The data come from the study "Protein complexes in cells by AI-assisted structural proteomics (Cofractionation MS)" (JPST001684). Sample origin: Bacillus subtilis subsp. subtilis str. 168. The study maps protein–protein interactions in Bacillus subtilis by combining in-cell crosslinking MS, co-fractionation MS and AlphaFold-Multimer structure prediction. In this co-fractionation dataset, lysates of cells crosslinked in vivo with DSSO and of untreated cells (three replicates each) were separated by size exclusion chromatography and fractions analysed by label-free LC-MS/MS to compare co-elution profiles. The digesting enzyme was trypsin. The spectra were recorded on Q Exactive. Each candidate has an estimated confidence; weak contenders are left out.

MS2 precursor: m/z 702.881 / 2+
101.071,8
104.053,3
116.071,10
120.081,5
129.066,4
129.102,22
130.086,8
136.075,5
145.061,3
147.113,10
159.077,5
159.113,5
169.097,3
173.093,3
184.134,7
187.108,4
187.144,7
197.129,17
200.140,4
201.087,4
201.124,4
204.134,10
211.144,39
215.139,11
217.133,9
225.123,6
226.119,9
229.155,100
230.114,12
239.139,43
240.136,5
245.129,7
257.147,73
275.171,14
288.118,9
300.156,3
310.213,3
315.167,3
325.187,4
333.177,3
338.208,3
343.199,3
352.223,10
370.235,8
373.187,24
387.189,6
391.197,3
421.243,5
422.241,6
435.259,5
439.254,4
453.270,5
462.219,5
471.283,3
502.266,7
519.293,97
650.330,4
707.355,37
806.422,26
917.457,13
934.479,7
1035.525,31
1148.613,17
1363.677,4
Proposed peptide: E[Methyl]LLTQVGMPFQK (90%)
Formula: C64H105N15O18S; Theoretical neutral mass: 1403.7483 Da; Share of listed intensity explained: 79%; Cleavages seen: 10 of 11; From protein: Large ribosomal subunit protein uL5 (rplE, P12877); Protein's organism: Bacillus subtilis; Measured neutral mass: 1403.747 Da
Ions assigned: 101.071 -> imm(Q) | 104.053 -> imm(M) | 116.071 -> a1 | 120.081 -> imm(F) | 129.102 -> y1-H2O | 130.086 -> y1-NH3 | 147.113 -> y1 | 187.144 -> LT-CO internal | 197.129 -> LT-H2O internal | 215.139 -> LT internal | 217.133 -> PF-CO internal | 229.155 -> a2 | 230.114 -> TQ internal | 239.139 -> b2-H2O | 245.129 -> PF internal | 257.147 -> b2 | 275.171 -> y2 | 325.187 -> LTQ-H2O internal | 343.199 -> LTQ internal | 352.223 -> b3-H2O | 370.235 -> b3 | 373.187 -> PFQ internal | 422.241 -> y3 | 453.270 -> b4-H2O | 471.283 -> b4 | 502.266 -> y4-NH3 | 519.293 -> y4 | 650.330 -> y5 | 707.355 -> y6 | 806.422 -> y7 | 917.457 -> y8-NH3 | 934.479 -> y8 | 1035.525 -> y9 | 1148.613 -> y10